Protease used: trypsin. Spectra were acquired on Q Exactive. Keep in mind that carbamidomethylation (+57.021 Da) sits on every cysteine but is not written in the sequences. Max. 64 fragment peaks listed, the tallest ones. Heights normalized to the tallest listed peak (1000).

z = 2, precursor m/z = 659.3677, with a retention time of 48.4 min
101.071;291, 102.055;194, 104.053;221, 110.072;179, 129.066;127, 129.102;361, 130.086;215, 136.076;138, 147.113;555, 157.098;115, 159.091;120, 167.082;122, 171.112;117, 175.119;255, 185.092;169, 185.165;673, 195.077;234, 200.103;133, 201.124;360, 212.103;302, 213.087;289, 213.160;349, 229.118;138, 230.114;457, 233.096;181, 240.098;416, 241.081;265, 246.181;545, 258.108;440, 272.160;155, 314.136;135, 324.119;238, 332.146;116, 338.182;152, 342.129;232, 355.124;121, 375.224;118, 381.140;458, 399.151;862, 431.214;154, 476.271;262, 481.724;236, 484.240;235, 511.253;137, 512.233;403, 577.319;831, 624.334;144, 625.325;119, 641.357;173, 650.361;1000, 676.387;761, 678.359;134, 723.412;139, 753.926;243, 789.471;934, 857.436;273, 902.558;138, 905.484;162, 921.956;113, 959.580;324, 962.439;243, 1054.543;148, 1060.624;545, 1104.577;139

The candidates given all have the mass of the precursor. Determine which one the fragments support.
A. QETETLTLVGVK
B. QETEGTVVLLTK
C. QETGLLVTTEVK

C, that is, QETGLLVTTEVK. Matches (b and y ions) = 5 for A, 4 for B and 11 for C.

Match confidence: 0.99
Matched peaks:
y1 147.113
y2 246.181
y3 375.224
y4 476.271
y5 577.319
y6 676.387
y7 789.471
y8 902.558
y9 959.580
y10 1060.624
b2 258.108
y1-H2O 129.102
y1-NH3 130.086
b2-H2O 240.098
b2-NH3 241.081
b3-NH3 342.129
b4-NH3 399.151
b5-H2O 511.253
b5-NH3 512.233
b6-H2O 624.334
b6-NH3 625.325
b10-H2O 1054.543
a1 101.071
a2 230.114
precursor-H2O(2+) 650.361
GL internal 171.112
LV-CO internal 185.165
VT internal 201.124
LV internal 213.160
EV internal 229.118
TGL internal 272.160
TTE-H2O internal 314.136
TTE internal 332.146
VTTE internal 431.214
imm. E 102.055